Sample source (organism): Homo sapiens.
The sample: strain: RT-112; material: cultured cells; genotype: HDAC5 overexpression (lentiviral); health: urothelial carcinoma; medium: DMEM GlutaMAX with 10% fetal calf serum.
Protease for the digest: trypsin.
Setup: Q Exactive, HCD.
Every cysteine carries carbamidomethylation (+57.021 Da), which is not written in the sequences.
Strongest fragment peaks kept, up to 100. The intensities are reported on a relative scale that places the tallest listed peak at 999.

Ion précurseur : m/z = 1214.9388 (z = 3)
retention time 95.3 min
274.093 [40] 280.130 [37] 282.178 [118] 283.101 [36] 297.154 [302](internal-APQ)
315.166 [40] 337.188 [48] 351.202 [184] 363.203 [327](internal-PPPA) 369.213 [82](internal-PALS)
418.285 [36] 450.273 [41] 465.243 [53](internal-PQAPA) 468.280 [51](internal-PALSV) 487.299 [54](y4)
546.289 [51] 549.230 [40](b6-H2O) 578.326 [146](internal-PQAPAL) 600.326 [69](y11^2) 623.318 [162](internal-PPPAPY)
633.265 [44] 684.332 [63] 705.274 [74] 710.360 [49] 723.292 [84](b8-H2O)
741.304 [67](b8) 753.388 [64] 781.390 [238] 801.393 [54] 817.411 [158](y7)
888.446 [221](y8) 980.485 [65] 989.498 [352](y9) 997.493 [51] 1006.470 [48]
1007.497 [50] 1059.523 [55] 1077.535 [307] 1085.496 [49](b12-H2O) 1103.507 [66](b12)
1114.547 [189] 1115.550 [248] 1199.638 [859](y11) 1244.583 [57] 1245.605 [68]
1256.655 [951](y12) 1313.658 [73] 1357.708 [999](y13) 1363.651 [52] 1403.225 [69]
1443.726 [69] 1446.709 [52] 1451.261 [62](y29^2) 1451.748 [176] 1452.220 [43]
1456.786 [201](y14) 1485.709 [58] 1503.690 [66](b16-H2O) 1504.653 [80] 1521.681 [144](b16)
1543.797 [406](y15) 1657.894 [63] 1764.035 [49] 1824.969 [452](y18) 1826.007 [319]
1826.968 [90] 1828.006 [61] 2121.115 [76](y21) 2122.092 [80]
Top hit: TSAGSYSSPPPAPYSAPQAPALSVTGPITANSEQIAR isolated at M+1
Conf.: likely
Other contenders: TSAGSYSSPPPAPYSAPQ[Deamidated]APALSVTGPITANSEQIAR (unlikely)
From protein: TOM1-like protein 2 (TOM1L2, Q6ZVM7)
Species: Homo sapiens
Neutral mass: 3641.795 Da (M+1 peak)